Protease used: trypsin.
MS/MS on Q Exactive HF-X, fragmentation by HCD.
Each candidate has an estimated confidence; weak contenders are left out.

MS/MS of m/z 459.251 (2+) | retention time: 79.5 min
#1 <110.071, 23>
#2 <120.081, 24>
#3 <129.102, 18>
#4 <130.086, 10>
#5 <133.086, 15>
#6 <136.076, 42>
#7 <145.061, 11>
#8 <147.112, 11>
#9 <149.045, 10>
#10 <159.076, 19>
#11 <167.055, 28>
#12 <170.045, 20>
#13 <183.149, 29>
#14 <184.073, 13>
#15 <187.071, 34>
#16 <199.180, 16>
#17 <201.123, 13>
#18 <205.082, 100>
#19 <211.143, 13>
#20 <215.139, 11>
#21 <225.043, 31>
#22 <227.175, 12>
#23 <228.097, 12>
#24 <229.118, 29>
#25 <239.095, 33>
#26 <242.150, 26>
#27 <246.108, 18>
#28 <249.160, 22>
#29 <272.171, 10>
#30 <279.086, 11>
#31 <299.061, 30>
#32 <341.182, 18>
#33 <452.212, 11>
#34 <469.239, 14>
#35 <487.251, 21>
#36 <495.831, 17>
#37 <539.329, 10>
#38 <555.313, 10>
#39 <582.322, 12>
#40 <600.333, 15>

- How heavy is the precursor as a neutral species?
  Mass (neutral) 916.487 Da, computed as (m/z − 1.00728) × 2.

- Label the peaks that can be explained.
  205.082	y2 +DA
159.076	b2 +TG
246.108	b3 +S
487.251	b5 +LQ
600.333	b6 +L
187.071	y2-H2O
228.097	b3-H2O
341.182	b4-H2O
469.239	b5-H2O
582.322	b6-H2O

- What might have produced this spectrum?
  1. TGSLQLLDA (99%)

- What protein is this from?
  Elongation factor 3 (A0A0F7SH72), residues 141 to 149.

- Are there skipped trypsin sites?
  None.

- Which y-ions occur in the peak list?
  y2.

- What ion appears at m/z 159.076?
  m/z 159.076 = b2; the first 2 residues (TG), charge 1+.